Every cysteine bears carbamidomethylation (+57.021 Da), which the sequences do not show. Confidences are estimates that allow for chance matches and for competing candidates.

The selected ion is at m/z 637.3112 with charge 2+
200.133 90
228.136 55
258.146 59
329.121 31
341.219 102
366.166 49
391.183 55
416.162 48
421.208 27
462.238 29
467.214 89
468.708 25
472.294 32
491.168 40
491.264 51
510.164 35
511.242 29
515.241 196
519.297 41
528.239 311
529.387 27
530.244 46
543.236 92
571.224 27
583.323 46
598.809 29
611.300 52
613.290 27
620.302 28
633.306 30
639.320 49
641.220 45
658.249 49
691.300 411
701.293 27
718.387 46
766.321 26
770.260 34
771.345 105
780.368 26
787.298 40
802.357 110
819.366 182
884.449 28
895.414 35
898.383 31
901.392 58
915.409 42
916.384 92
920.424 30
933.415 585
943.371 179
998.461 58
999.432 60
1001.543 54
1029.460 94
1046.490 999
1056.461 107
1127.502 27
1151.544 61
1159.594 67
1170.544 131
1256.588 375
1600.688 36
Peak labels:
* 1046.490 = y8
* 933.415 = y7
* 691.300 = y5
* 528.239 = y4
* 515.241 = y8-17(2+)
* 819.366 = y6
* 341.219 = b3
* 1029.460 = y8-17
* 543.236 = internal NQYH
* 916.384 = y7-17
* 467.214 = y7(2+)
* 1159.594 = y9
* 258.146 = y2-18
* 998.461 = b8
* 228.136 = b2
* 391.183 = y3
* 583.323 = b5
* 915.409 = y7-18
* 1127.502 = b9
Match: NIINQYHDEK (confident, 99%)
Formula: C55H84N16O19
Calculated mass: 1272.6099 Da
Explained intensity: 58%
Taxon: Flavobacterium johnsoniae
Precursor neutral mass: 1272.608 Da

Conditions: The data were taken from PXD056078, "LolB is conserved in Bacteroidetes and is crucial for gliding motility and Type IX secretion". The sample analysed here came from Flavobacterium johnsoniae. The protein sample was treated with trypsin for digestion. What were the spectra measured on? timsTOF Pro.